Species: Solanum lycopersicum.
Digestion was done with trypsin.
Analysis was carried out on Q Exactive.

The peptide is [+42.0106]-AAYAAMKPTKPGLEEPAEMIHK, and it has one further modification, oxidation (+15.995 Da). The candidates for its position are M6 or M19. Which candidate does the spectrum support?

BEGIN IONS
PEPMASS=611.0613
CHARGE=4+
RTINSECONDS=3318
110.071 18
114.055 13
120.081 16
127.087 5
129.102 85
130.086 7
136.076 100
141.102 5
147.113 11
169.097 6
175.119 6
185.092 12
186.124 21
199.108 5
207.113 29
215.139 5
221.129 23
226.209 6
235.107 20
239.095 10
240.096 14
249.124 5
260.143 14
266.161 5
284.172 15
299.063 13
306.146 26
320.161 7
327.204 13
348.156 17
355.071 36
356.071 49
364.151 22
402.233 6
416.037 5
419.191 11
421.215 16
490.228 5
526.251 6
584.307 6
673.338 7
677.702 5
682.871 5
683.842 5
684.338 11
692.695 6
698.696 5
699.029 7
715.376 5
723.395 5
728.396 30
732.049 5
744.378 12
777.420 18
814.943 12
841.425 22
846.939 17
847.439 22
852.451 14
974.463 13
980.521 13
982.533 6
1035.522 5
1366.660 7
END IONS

[+42.0106]-AAYAAMKPTKPGLEEPAEM[+15.9949]IHK, with M19 as the site. The assignment to M19 agrees with y7++ at 421.215, y7 at 841.425 and y15++ at 846.939, while the assignment to M6 does not.

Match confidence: 0.99
Peak identities: 136.076 -> immonium Y, 129.102 -> y1-H2O, 306.146 -> int AYA, 847.439 -> y15++ isotope, 841.425 -> y7, 777.420 -> y7-CH4SO, 110.071 -> immonium H, 348.156 -> b3, 846.939 -> y15++, 421.215 -> y7++, 284.172 -> y2, 327.204 -> int KPT, 114.055 -> b1, 744.378 -> y6, 185.092 -> b2, 147.113 -> y1, 419.191 -> b4, 1366.660 -> y12, 673.338 -> y5, 699.029 -> y19+++ isotope, 320.161 -> a3, 130.086 -> y1-NH3, 526.251 -> int PGLEE, 266.161 -> y2-H2O, 683.842 -> y12++, 490.228 -> b5, 698.696 -> y19+++